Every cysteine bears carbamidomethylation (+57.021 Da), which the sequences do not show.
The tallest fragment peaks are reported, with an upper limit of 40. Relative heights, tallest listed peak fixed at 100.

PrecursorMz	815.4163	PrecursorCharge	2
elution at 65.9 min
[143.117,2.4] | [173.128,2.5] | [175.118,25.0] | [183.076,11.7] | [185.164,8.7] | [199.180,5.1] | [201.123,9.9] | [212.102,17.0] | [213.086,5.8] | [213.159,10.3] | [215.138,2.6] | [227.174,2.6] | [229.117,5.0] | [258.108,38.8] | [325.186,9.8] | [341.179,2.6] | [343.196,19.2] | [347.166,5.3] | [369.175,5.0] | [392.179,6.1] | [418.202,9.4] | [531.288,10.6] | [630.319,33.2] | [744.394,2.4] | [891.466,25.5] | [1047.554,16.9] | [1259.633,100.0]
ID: EAGLPDGVFNVLAGDR
Estimated confidence: 99%
Mods: none
Molecular formula: C71H112N20O24
Mass error: +1.4 ppm
Bond coverage: 9 of 15
Ions assigned:
1259.633	y12+
258.108	b3+
630.319	y12++
891.466	y8+
175.118	y1+
1047.554	y10+
183.076	b2-H2O+
531.288	y5+
213.159	int. VL
418.202	y4+
185.164	int. VL-CO
213.086	int. PD
347.166	y3+
369.175	int. PDGV
744.394	y7+

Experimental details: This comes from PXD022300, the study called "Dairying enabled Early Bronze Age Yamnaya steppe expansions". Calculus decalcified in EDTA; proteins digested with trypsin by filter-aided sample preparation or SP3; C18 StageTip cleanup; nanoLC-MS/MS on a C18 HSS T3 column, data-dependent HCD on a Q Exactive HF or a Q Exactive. Experimental condition: organism: Homo sapiens; material: dental calculus (ancient). Protein digestion was performed with trypsin. Data acquired on Q Exactive HF.